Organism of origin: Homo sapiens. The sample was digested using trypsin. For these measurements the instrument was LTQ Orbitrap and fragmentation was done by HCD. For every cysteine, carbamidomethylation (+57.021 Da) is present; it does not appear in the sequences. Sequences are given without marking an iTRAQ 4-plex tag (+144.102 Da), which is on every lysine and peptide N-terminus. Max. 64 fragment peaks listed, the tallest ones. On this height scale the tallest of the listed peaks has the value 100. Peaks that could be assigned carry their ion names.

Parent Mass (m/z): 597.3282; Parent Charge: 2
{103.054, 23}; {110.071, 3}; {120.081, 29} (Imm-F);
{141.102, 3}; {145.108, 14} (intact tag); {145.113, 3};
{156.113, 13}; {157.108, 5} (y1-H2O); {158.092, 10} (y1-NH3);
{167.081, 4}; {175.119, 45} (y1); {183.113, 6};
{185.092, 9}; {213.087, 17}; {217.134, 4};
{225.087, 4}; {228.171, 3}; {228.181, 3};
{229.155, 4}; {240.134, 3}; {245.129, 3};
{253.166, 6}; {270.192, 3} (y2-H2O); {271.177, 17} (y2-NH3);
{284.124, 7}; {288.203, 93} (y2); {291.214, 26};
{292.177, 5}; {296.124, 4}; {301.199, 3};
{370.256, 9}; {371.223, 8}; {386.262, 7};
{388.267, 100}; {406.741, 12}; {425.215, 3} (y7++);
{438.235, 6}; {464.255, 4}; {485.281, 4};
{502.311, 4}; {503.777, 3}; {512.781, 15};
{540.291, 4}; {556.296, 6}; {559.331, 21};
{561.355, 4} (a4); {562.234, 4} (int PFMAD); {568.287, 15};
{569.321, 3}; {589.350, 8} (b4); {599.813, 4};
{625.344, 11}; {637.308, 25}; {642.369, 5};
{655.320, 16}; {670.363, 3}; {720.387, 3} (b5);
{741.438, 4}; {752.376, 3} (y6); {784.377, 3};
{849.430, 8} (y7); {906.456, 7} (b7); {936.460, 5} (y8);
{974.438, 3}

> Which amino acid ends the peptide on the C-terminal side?
That is arginine (R).

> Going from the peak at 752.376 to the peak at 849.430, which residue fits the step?
The spacing of 97.054 matches proline (P), whose residue mass is 97.053.

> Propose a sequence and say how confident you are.
  LSPFMADIR: 99%

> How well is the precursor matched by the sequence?
From the calculated m/z, 597.3271, an error of +1.9 ppm follows.

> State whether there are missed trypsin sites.
Missed cleavages: none.

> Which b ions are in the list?
b4, b5 and b7.

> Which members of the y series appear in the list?
y1, y2, y6, y7 and y8.